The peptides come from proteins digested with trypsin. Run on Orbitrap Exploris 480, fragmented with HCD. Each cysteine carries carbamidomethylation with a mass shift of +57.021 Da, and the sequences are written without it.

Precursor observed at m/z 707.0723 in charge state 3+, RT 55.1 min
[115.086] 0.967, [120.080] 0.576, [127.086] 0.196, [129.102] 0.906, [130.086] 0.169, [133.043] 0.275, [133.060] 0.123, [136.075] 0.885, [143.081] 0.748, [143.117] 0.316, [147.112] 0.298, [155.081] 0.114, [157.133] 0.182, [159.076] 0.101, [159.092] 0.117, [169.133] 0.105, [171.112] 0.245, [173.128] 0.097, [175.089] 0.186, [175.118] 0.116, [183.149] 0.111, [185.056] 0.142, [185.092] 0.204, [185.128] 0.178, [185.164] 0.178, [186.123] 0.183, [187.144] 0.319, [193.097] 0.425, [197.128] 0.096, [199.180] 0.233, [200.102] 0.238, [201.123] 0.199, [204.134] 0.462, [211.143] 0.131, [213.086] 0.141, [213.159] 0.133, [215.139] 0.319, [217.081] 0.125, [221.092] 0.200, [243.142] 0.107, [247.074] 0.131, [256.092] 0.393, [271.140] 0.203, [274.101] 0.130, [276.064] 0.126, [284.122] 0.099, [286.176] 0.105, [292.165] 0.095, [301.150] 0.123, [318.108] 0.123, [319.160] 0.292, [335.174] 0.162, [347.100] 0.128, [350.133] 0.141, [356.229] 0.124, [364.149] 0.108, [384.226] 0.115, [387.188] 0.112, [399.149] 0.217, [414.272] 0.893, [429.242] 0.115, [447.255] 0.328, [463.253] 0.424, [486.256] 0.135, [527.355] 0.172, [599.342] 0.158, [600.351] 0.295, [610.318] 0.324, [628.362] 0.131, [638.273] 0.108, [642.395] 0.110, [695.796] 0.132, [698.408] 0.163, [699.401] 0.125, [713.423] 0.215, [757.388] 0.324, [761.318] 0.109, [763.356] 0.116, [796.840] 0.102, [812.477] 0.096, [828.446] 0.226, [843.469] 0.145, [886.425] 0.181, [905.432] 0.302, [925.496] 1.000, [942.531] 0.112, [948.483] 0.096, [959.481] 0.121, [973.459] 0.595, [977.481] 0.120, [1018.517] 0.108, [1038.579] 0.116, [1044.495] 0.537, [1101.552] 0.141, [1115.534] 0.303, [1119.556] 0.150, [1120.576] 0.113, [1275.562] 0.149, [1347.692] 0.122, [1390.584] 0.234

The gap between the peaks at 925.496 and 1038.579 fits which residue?
The difference is 113.083, which corresponds to leucine or isoleucine (L/I), residue mass 113.084.

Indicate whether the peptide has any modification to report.
The answer is no.

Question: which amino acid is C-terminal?
Lysine, K.

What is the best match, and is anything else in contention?
1. GLTDVLVIGGGVIPDADIPGLK - high, 98%

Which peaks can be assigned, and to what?
y1-18	129.10
y1-17	130.09
a2	143.12
y1	147.11
b2	171.11
b4	387.19
y4	414.27
y9(2+)	463.25
b5	486.26
y5	527.36
b6	599.34
b7	698.41
y7	713.42
y8	828.45
y9	925.50
y10	1038.58